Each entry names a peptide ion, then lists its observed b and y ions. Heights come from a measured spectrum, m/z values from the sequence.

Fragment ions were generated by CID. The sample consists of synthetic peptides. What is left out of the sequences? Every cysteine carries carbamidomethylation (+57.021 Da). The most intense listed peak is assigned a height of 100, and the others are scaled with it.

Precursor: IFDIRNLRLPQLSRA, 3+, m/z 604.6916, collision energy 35
mz[246.156] = 2.23 (y2)
mz[261.160] = 8.42 (b2)
mz[323.190] = 0.99 (b5 2+)
mz[333.188] = 5.95 (y3)
mz[336.195] = 17.27 (y6 2+)
mz[376.187] = 14.20 (b3)
mz[380.211] = 0.38 (b6 2+)
mz[392.737] = 4.83 (y7 2+)
mz[436.753] = 5.08 (b7 2+)
mz[446.272] = 20.51 (y4)
mz[470.788] = 12.63 (y8 2+)
mz[489.271] = 6.56 (b4)
mz[514.804] = 69.21 (b8 2+)
mz[527.330] = 22.21 (y9 2+)
mz[571.346] = 18.80 (b9 2+)
mz[574.331] = 16.09 (y5)
mz[584.352] = 78.61 (y10 2+)
mz[645.372] = 15.17 (b5)
mz[662.402] = 7.73 (y11 2+)
mz[671.383] = 100.00 (y6)
mz[683.901] = 25.52 (b11 2+)
mz[718.944] = 9.41 (y12 2+)
mz[740.443] = 41.14 (b12 2+)
mz[759.415] = 24.73 (b6)
mz[776.458] = 25.21 (y13 2+)
mz[783.959] = 21.54 (b13 2+)
mz[784.468] = 73.11 (y7)
mz[849.992] = 7.87 (y14 2+)
mz[872.499] = 5.11 (b7)
mz[940.569] = 1.29 (y8)
mz[1028.600] = 0.37 (b8)
mz[1053.653] = 0.15 (y9)
mz[1167.696] = 0.25 (y10)
mz[1238.737] = 0.11 (b10)
mz[1436.881] = 0.47 (y12)

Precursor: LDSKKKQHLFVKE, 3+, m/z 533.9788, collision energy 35
mz[229.118] = 6.23 (b2)
mz[276.155] = 9.38 (y2)
mz[316.150] = 3.05 (b3)
mz[318.192] = 0.30 (y5 2+)
mz[350.721] = 1.89 (b6 2+)
mz[375.224] = 5.28 (y3)
mz[386.721] = 10.80 (y6 2+)
mz[414.751] = 5.24 (b7 2+)
mz[444.245] = 1.72 (b4)
mz[483.280] = 17.28 (b8 2+)
mz[514.798] = 11.13 (y8 2+)
mz[522.292] = 41.22 (y4)
mz[572.340] = 4.07 (b5)
mz[578.846] = 21.21 (y9 2+)
mz[613.356] = 36.85 (b10 2+)
mz[635.376] = 13.80 (y5)
mz[642.893] = 7.61 (y10 2+)
mz[662.890] = 100.00 (b11 2+)
mz[686.409] = 56.49 (y11 2+)
mz[700.435] = 4.73 (b6)
mz[726.938] = 99.11 (b12 2+)
mz[743.922] = 27.16 (y12 2+)
mz[772.435] = 3.44 (y6)
mz[828.494] = 2.40 (b7)
mz[900.494] = 1.51 (y7)
mz[965.553] = 1.51 (b8)
mz[1028.589] = 0.65 (y8)
mz[1078.637] = 2.05 (b9)
mz[1156.684] = 0.37 (y9)
mz[1225.705] = 1.35 (b10)
mz[1324.774] = 0.39 (b11)

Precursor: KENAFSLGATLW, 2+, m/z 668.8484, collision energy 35
mz[205.097] = 22.09 (y1)
mz[258.145] = 2.16 (b2)
mz[318.181] = 22.81 (y2)
mz[339.166] = 0.50 (b6 2+)
mz[372.188] = 1.48 (b3)
mz[395.708] = 0.06 (b7 2+)
mz[419.229] = 10.28 (y3)
mz[424.219] = 0.11 (b8 2+)
mz[443.225] = 13.87 (b4)
mz[459.738] = 0.92 (b9 2+)
mz[490.266] = 2.91 (y4)
mz[510.261] = 14.26 (b10 2+)
mz[547.287] = 22.74 (y5)
mz[566.803] = 34.06 (b11 2+)
mz[590.293] = 49.05 (b5)
mz[660.372] = 31.30 (y6)
mz[677.325] = 8.18 (b6)
mz[747.404] = 33.59 (y7)
mz[790.409] = 44.75 (b7)
mz[847.431] = 7.03 (b8)
mz[894.472] = 12.93 (y8)
mz[918.468] = 33.57 (b9)
mz[965.509] = 2.70 (y9)
mz[1019.516] = 40.53 (b10)
mz[1079.552] = 1.83 (y10)
mz[1132.600] = 100.00 (b11)
mz[1208.595] = 0.06 (y11)

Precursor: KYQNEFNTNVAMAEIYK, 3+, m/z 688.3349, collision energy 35
mz[212.134] = 0.42 (y3 2+)
mz[292.166] = 1.04 (b2)
mz[310.176] = 4.71 (y2)
mz[312.174] = 0.45 (y5 2+)
mz[377.694] = 0.84 (y6 2+)
mz[413.212] = 1.75 (y7 2+)
mz[420.224] = 2.41 (b3)
mz[423.260] = 6.56 (y3)
mz[462.714] = 3.12 (b7 2+)
mz[462.747] = 3.12 (y8 2+)
mz[513.238] = 9.78 (b8 2+)
mz[519.768] = 3.33 (y9 2+)
mz[534.267] = 1.70 (b4)
mz[552.303] = 11.04 (y4)
mz[570.259] = 16.31 (b9 2+)
mz[570.292] = 16.31 (y10 2+)
mz[619.794] = 99.66 (b10 2+)
mz[623.340] = 23.32 (y5)
mz[627.313] = 2.99 (y11 2+)
mz[655.312] = 25.42 (b11 2+)
mz[663.310] = 9.58 (b5)
mz[700.848] = 0.36 (y12 2+)
mz[720.832] = 9.44 (b12 2+)
mz[754.380] = 43.46 (y6)
mz[756.351] = 12.89 (b13 2+)
mz[810.378] = 5.10 (b6)
mz[820.872] = 2.41 (b14 2+)
mz[822.390] = 1.36 (y14 2+)
mz[825.417] = 100.00 (y7)
mz[877.414] = 6.65 (b15 2+)
mz[886.420] = 0.30 (y15 2+)
mz[924.421] = 17.18 (b7)
mz[924.486] = 17.18 (y8)
mz[958.946] = 10.01 (b16 2+)
mz[1025.469] = 2.93 (b8)
mz[1038.529] = 4.61 (y9)
mz[1139.512] = 4.95 (b9)
mz[1139.577] = 4.95 (y10)
mz[1238.580] = 1.03 (b10)
mz[1253.620] = 0.30 (y11)
mz[1309.617] = 0.48 (b11)
mz[1400.688] = 0.16 (y12)
mz[1640.737] = 0.10 (b14)

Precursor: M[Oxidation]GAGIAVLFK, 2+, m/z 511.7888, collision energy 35
mz[147.113] = 1.25 (y1)
mz[205.064] = 31.47 (b2)
mz[276.101] = 28.27 (b3)
mz[289.189] = 0.23 (y5 2+)
mz[294.181] = 17.08 (y2)
mz[333.123] = 7.30 (b4)
mz[374.242] = 0.37 (y7 2+)
mz[407.265] = 26.76 (y3)
mz[438.271] = 0.59 (y9 2+)
mz[446.207] = 18.37 (b5)
mz[506.334] = 9.91 (y4)
mz[517.244] = 0.92 (b6)
mz[577.371] = 58.01 (y5)
mz[616.312] = 11.89 (b7)
mz[690.455] = 14.58 (y6)
mz[729.396] = 9.10 (b8)
mz[747.476] = 100.00 (y7)
mz[818.513] = 17.21 (y8)
mz[875.535] = 9.56 (y9)
mz[876.465] = 12.07 (b9)

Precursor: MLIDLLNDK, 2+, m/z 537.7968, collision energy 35
mz[245.132] = 31.62 (b2)
mz[245.137] = 31.62 (y4 2+)
mz[262.140] = 1.58 (y2)
mz[358.216] = 8.42 (b3)
mz[359.193] = 2.60 (y6 2+)
mz[376.183] = 11.25 (y3)
mz[415.735] = 3.69 (y7 2+)
mz[472.277] = 1.87 (y8 2+)
mz[473.243] = 7.97 (b4)
mz[489.267] = 11.74 (y4)
mz[586.327] = 6.85 (b5)
mz[602.351] = 8.62 (y5)
mz[699.411] = 7.75 (b6)
mz[717.378] = 40.45 (y6)
mz[813.454] = 2.53 (b7)
mz[830.462] = 100.00 (y7)
mz[928.481] = 1.08 (b8)
mz[943.546] = 11.57 (y8)

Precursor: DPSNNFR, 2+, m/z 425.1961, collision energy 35
mz[175.119] = 7.95 (y1)
mz[213.087] = 44.70 (b2)
mz[275.640] = 0.49 (y4 2+)
mz[300.119] = 19.07 (b3)
mz[319.156] = 33.89 (y5 2+)
mz[322.187] = 19.03 (y2)
mz[367.683] = 85.99 (y6 2+)
mz[414.162] = 8.28 (b4)
mz[436.230] = 31.71 (y3)
mz[528.205] = 9.12 (b5)
mz[550.273] = 46.58 (y4)
mz[637.305] = 100.00 (y5)
mz[675.273] = 5.22 (b6)
mz[734.358] = 0.94 (y6)

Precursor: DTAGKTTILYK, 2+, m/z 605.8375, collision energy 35
mz[217.082] = 2.99 (b2)
mz[288.119] = 1.08 (b3)
mz[310.176] = 27.73 (y2)
mz[319.200] = 0.91 (y5 2+)
mz[338.169] = 0.74 (b7 2+)
mz[345.140] = 4.37 (b4)
mz[394.711] = 2.00 (b8 2+)
mz[423.260] = 13.88 (y3)
mz[433.771] = 3.37 (y7 2+)
mz[451.253] = 1.67 (b9 2+)
mz[462.282] = 10.46 (y8 2+)
mz[473.235] = 6.51 (b5)
mz[497.800] = 49.95 (y9 2+)
mz[532.785] = 4.48 (b10 2+)
mz[536.344] = 7.15 (y4)
mz[548.324] = 100.00 (y10 2+)
mz[574.283] = 18.57 (b6)
mz[637.392] = 9.58 (y5)
mz[675.331] = 2.75 (b7)
mz[738.440] = 34.33 (y6)
mz[788.415] = 11.89 (b8)
mz[866.535] = 14.09 (y7)
mz[901.499] = 22.57 (b9)
mz[923.556] = 28.93 (y8)
mz[994.593] = 8.35 (y9)
mz[1064.562] = 17.33 (b10)

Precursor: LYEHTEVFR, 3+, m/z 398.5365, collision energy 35
mz[161.597] = 0.05 (y2 2+)
mz[175.119] = 0.84 (y1)
mz[211.132] = 0.58 (y3 2+)
mz[272.132] = 0.68 (b4 2+)
mz[275.653] = 0.10 (y4 2+)
mz[277.155] = 14.48 (b2)
mz[322.187] = 3.70 (y2)
mz[322.656] = 3.70 (b5 2+)
mz[326.177] = 4.10 (y5 2+)
mz[387.177] = 4.33 (b6 2+)
mz[394.706] = 0.01 (y6 2+)
mz[406.197] = 0.16 (b3)
mz[421.256] = 5.89 (y3)
mz[436.711] = 0.78 (b7 2+)
mz[459.227] = 80.42 (y7 2+)
mz[510.245] = 0.09 (b8 2+)
mz[540.759] = 100.00 (y8 2+)
mz[543.256] = 1.98 (b4)
mz[550.298] = 2.43 (y4)
mz[644.304] = 0.13 (b5)
mz[651.346] = 4.67 (y5)
mz[773.346] = 0.37 (b6)
mz[788.405] = 0.51 (y6)
mz[872.415] = 0.05 (b7)
mz[917.448] = 0.02 (y7)

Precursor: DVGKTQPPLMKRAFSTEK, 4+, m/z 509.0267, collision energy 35
mz[147.113] = 1.70 (y1)
mz[189.105] = 1.28 (y3 2+)
mz[200.613] = 2.20 (b4 2+)
mz[215.103] = 23.05 (b2)
mz[251.137] = 3.93 (b5 2+)
mz[272.124] = 1.52 (b3)
mz[276.155] = 2.68 (y2)
mz[280.152] = 1.78 (y7 3+)
mz[306.155] = 3.32 (y5 2+)
mz[315.166] = 3.17 (b6 2+)
mz[341.674] = 5.48 (y6 2+)
mz[363.693] = 6.29 (b7 2+)
mz[366.531] = 2.25 (y9 3+)
mz[377.203] = 3.24 (y3)
mz[399.222] = 4.07 (b11 3+)
mz[400.219] = 3.39 (b4)
mz[404.225] = 2.58 (y10 3+)
mz[412.219] = 6.29 (b8 2+)
mz[419.725] = 2.70 (y7 2+)
mz[436.576] = 8.08 (y11 3+)
mz[451.255] = 15.65 (b12 3+)
mz[464.235] = 9.45 (y4)
mz[468.927] = 100.00 (y12 3+)
mz[523.957] = 3.04 (b14 3+)
mz[545.296] = 14.01 (y14 3+)
mz[549.292] = 21.52 (y9 2+)
mz[552.968] = 6.73 (b15 3+)
mz[586.650] = 10.73 (b16 3+)
mz[605.834] = 16.25 (y10 2+)
mz[611.304] = 12.40 (y5)
mz[629.325] = 59.42 (b6)
mz[629.665] = 59.42 (b17 3+)
mz[654.361] = 84.38 (y11 2+)
mz[676.379] = 5.10 (b12 2+)
mz[682.341] = 4.05 (y6)
mz[702.887] = 95.85 (y12 2+)
mz[726.378] = 2.02 (b7)
mz[766.916] = 9.58 (y13 2+)
mz[785.432] = 0.76 (b14 2+)
mz[817.440] = 36.94 (y14 2+)
mz[823.431] = 1.18 (b8)
mz[838.442] = 3.72 (y7)
mz[879.472] = 1.72 (b16 2+)
mz[881.488] = 0.62 (y15 2+)
mz[936.515] = 0.72 (b9)
mz[959.533] = 0.09 (y17 2+)
mz[966.537] = 0.14 (y8)
mz[1097.577] = 0.11 (y9)
mz[1195.650] = 0.09 (b11)
mz[1307.714] = 0.06 (y11)

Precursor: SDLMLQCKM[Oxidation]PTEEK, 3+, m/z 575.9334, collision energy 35
mz[203.066] = 7.42 (b2)
mz[203.103] = 7.42 (y3 2+)
mz[253.626] = 0.11 (y4 2+)
mz[276.155] = 4.66 (y2)
mz[302.153] = 1.65 (y5 2+)
mz[316.150] = 14.86 (b3)
mz[375.671] = 1.25 (y6 2+)
mz[405.198] = 0.87 (y3)
mz[439.718] = 4.88 (y7 2+)
mz[447.191] = 6.95 (b4)
mz[506.246] = 1.77 (y4)
mz[519.733] = 11.88 (y8 2+)
mz[560.275] = 8.47 (b5)
mz[562.251] = 13.71 (b9 2+)
mz[583.763] = 4.87 (y9 2+)
mz[603.298] = 21.36 (y5)
mz[610.777] = 0.37 (b10 2+)
mz[661.301] = 0.59 (b11 2+)
mz[688.333] = 2.64 (b6)
mz[705.825] = 48.93 (y11 2+)
mz[725.822] = 1.88 (b12 2+)
mz[750.334] = 4.92 (y6)
mz[762.367] = 100.00 (y12 2+)
mz[790.344] = 2.52 (b13 2+)
mz[819.880] = 7.12 (y13 2+)
mz[848.364] = 1.47 (b7)
mz[878.429] = 5.29 (y7)
mz[976.459] = 3.83 (b8)
mz[1038.459] = 0.70 (y8)
mz[1123.495] = 0.72 (b9)
mz[1321.595] = 0.03 (b11)

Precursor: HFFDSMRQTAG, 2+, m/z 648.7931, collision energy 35
mz[248.124] = 0.91 (y3)
mz[285.135] = 49.22 (b2)
mz[332.166] = 2.07 (y6 2+)
mz[376.183] = 1.00 (y4)
mz[432.203] = 4.41 (b3)
mz[433.195] = 1.41 (y8 2+)
mz[461.205] = 1.66 (b7 2+)
mz[525.235] = 5.62 (b8 2+)
mz[532.284] = 7.55 (y5)
mz[547.230] = 16.77 (b4)
mz[575.759] = 33.57 (b9 2+)
mz[580.264] = 2.50 (y10 2+)
mz[611.277] = 57.18 (b10 2+)
mz[634.262] = 4.02 (b5)
mz[663.324] = 6.55 (y6)
mz[750.356] = 29.47 (y7)
mz[765.302] = 2.25 (b6)
mz[865.383] = 24.67 (y8)
mz[921.404] = 3.40 (b7)
mz[1012.452] = 100.00 (y9)
mz[1049.462] = 1.88 (b8)
mz[1150.510] = 0.08 (b9)
mz[1159.520] = 25.15 (y10)

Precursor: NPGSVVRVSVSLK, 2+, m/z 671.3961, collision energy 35
mz[212.103] = 2.88 (b2)
mz[260.197] = 8.12 (y2)
mz[269.124] = 4.27 (b3)
mz[347.229] = 20.36 (y3)
mz[356.156] = 6.03 (b4)
mz[405.235] = 2.40 (b8 2+)
mz[444.287] = 4.07 (y8 2+)
mz[446.297] = 10.95 (y4)
mz[455.225] = 6.26 (b5)
mz[498.285] = 9.78 (b10 2+)
mz[533.329] = 20.02 (y5)
mz[537.338] = 9.05 (y10 2+)
mz[541.801] = 17.40 (b11 2+)
mz[554.293] = 7.01 (b6)
mz[565.848] = 35.50 (y11 2+)
mz[598.343] = 11.92 (b12 2+)
mz[614.375] = 100.00 (y12 2+)
mz[632.398] = 18.84 (y6)
mz[710.394] = 12.48 (b7)
mz[788.499] = 18.55 (y7)
mz[809.463] = 12.12 (b8)
mz[887.567] = 21.14 (y8)
mz[896.495] = 14.62 (b9)
mz[986.636] = 13.01 (y9)
mz[995.563] = 30.86 (b10)
mz[1073.668] = 13.57 (y10)
mz[1082.595] = 26.00 (b11)
mz[1130.689] = 10.41 (y11)
mz[1195.679] = 36.06 (b12)
mz[1227.742] = 0.06 (y12)